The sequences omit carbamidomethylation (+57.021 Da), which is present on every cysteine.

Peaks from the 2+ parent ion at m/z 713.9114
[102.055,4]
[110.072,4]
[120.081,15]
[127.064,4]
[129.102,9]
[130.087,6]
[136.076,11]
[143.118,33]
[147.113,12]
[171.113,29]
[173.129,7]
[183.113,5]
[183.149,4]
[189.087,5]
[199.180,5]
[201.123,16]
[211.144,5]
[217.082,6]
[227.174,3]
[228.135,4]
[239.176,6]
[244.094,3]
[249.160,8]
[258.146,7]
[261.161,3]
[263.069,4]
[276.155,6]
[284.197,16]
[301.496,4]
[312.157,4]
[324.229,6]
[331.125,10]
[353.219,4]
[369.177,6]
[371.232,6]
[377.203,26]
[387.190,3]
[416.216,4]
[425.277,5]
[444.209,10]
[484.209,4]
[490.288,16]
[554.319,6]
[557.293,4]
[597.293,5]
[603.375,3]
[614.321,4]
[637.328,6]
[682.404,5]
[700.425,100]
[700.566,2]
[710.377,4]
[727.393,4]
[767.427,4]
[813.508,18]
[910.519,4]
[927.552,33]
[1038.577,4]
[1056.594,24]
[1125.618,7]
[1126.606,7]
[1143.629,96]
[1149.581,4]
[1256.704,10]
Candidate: GLISENLPLLTEK, confident, 99%
Formula: C64H111N15O21 | Theoretical neutral mass: 1425.8079 Da | Precursor mass error: +0.2 ppm | Bonds covered: 11 of 12 | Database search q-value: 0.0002 | Precursor neutral mass: 1425.808 Da | Cleavage: one end was not made by the enzyme
Ion assignments:
147.113	y(1)
276.155	y(2)
377.203	y(3)
490.288	y(4)
603.375	y(5)
700.425	y(6)
813.508	y(7)
927.552	y(8)
1056.594	y(9)
1143.629	y(10)
1256.704	y(11)
171.113	b(2)
284.197	b(3)
371.232	b(4)
614.321	b(6)
727.393	b(7)
129.102	y(1)-H2O
130.087	y(1)-NH3
258.146	y(2)-H2O
910.519	y(8)-NH3
1038.577	y(9)-H2O
1125.618	y(10)-H2O
1126.606	y(10)-NH3
353.219	b(4)-H2O
597.293	b(6)-NH3
710.377	b(7)-NH3
143.118	a(2)
173.129	int. IS-CO
183.113	int. IS-H2O
183.149	int. LP-CO
189.087	int. SE-CO
199.180	int. LI-CO
201.123	int. IS
211.144	int. LP
217.082	int. SE
227.174	int. LI
228.135	int. NL
244.094	int. EN
324.229	int. LPL
331.125	int. SEN
425.277	int. PLLT
444.209	int. ISEN
554.319	int. PLLTE
102.055	E immonium

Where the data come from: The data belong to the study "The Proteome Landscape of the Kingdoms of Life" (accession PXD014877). Conditions of this sample: organism: Gallus gallus; fraction: high-pH fraction 7. Protein digestion was performed with trypsin. Acquisition details: instrument Q Exactive, fragmentation HCD.